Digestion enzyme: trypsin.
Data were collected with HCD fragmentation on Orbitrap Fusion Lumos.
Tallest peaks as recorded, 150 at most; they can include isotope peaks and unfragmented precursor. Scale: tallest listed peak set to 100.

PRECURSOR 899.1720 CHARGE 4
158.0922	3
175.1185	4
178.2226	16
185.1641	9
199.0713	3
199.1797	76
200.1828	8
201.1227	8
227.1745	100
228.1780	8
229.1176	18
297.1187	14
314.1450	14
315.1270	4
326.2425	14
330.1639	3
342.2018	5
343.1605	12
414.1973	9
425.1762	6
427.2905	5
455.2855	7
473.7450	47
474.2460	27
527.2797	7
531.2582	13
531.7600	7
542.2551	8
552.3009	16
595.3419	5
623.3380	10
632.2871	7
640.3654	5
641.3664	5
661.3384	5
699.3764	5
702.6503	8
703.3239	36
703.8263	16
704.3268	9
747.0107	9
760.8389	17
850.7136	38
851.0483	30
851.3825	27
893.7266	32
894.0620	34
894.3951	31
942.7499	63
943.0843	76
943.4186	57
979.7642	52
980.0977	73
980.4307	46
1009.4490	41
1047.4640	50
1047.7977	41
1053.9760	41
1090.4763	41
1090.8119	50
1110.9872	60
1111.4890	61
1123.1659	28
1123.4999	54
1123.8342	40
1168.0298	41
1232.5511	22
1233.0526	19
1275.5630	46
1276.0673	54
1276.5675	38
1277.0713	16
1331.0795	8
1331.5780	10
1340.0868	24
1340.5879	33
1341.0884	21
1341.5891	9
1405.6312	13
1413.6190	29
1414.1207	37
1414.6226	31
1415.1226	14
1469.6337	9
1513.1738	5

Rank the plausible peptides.
ILVENAQFESEIDADAAKEDAASDDERTAAWGR (almost certain)

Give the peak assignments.
158.09 y1-NH3, 175.12 y1, 199.18 a2, 200.18 a2 isotope, 201.12 int(VE-CO), 227.17 b2, 228.18 b2 isotope, 229.12 int(VE), 297.12 int(ENA-H2O), 314.15 int(NAQ), 315.13 int(ENA), 326.24 b3, 330.16 int(SEI), 342.20 int(LVE), 343.16 int(VEN), 414.20 int(VENA), 427.29 a4, 455.29 b4, 473.75 y8^2+, 474.25 y8^2+ isotope, 531.26 y9^2+, 531.76 y9^2+ isotope, 552.30 b5-NH3, 623.34 b6-NH3, 632.29 y11^2+, 640.37 b6, 661.34 y6, 702.65 y20^3+, 703.32 y13^2+, 703.83 y13^2+ isotope, 704.33 y13^2+ 2nd isotope, 760.84 y14^2+, 850.71 y24^3+, 851.05 y24^3+ isotope, 851.38 y24^3+ 2nd isotope, 893.73 y25^3+, 894.06 y25^3+ isotope, 894.40 y25^3+ 2nd isotope, 942.75 y26^3+, 943.08 y26^3+ isotope, 943.42 y26^3+ 2nd isotope, 1009.45 y19-NH3^2+, 1110.99 y21^2+, 1111.49 y21^2+ isotope, 1123.17 y31^3+, 1123.50 y31^3+ isotope, 1123.83 y31^3+ 2nd isotope, 1275.56 y24^2+, 1276.07 y24^2+ isotope, 1276.57 y24^2+ 2nd isotope, 1277.07 y24^2+ 3rd isotope, 1331.08 y25-H2O^2+, 1331.58 y25-H2O^2+ isotope, 1340.09 y25^2+, 1340.59 y25^2+ isotope, 1341.09 y25^2+ 2nd isotope, 1341.59 y25^2+ 3rd isotope, 1405.63 y13, 1413.62 y26^2+, 1414.12 y26^2+ isotope, 1414.62 y26^2+ 2nd isotope, 1415.12 y26^2+ 3rd isotope, 1513.17 y28^2+

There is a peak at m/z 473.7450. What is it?
Peak m/z 473.7450 -> y8^2+: the last 8 residues (ERTAAWGR), charge 2+.